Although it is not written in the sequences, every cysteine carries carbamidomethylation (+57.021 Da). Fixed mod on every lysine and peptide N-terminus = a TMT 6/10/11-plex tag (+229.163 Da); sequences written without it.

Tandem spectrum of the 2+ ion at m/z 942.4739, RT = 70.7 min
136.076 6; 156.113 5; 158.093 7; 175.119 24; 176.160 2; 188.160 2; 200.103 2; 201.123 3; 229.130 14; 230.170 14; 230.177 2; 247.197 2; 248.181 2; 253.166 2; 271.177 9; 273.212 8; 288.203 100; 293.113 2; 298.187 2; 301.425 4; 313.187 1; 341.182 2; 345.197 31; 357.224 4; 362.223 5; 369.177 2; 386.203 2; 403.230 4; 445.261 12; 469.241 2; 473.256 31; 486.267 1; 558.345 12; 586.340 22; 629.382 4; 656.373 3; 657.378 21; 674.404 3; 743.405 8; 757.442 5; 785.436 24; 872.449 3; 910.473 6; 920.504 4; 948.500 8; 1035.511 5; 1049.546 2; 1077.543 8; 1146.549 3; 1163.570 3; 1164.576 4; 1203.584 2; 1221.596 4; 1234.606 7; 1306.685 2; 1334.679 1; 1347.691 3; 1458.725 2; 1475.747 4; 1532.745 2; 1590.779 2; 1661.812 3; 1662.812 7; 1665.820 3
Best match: DQLAQYESGLM(+15.99)DLR
Assignment confidence: confident, 99%
Modifications: oxidation on M11 | Molecular formula: C77[13C]4H131N20[15N]O28S | Calculated monoisotopic mass: 1882.9298 Da | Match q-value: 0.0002 | Precursor neutral mass: 1882.933 Da
Fragment matches: 288.203 (y2), 345.197 (b1), 473.256 (b2), 175.119 (y1), 785.436 (b5), 586.340 (b3), 657.378 (b4), 230.170 (tag ion), 558.345 (a3), 445.261 (a2), 271.177 (y2-NH3), 743.405 (y7-CH4SO), 948.500 (b6), 1077.543 (b7), 1234.606 (y11-CH4SO), 158.093 (y1-NH3), 136.076 (imm. Y), 910.473 (precursor-CH4SO++), 757.442 (a5), 1035.511 (y9-CH4SO), 920.504 (a6), 403.230 (y3), 1164.576 (b8), 1221.596 (b9), 629.382 (a4), 1475.747 (y13-CH4SO), 1163.570 (y10-CH4SO), 1347.691 (y12-CH4SO), 656.373 (y6-CH4SO), 872.449 (y8-CH4SO), 386.203 (y3-NH3), 200.103 (internal AQ), 1532.745 (b12-CH4SO), 293.113 (internal YE), 1306.685 (a10), 1203.584 (b9-H2O), 1049.546 (a7), 486.267 (y4-CH4SO), 313.187 (internal QLA), 1334.679 (b10)

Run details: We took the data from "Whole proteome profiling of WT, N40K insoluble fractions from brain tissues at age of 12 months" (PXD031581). The sample derives from Mus musculus. Experimental condition: run type: fraction series; material: hippocampus; time: 12 months of age; extract: RIPA-insoluble fraction (8 M urea, 2% SDS); tmt mix: wild type and N40K transgenic; fraction: 35. The proteins had been digested by trypsin. Acquisition: HCD on Q Exactive HF.